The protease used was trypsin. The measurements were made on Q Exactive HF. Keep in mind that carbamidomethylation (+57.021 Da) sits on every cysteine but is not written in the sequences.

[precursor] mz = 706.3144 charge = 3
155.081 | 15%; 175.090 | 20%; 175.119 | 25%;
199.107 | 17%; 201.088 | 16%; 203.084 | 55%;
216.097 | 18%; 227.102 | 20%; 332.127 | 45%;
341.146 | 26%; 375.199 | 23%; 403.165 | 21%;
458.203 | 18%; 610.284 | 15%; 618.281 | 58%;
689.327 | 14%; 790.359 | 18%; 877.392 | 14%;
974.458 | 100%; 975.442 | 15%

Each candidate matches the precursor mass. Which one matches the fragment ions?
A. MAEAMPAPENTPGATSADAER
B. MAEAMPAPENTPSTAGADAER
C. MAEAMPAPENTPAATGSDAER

It is B, MAEAMPAPENTPSTAGADAER.

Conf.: confident
Peaks accounted for:
  175.090 a2
  175.119 y1
  199.107 internal TP
  201.088 internal AE
  203.084 b2
  216.097 internal NT
  227.102 internal PE
  332.127 b3
  341.146 internal PEN
  375.199 y3
  403.165 b4
  610.284 internal PAPENT
  618.281 y6
  689.327 y7
  790.359 y8
  877.392 y9
  974.458 y10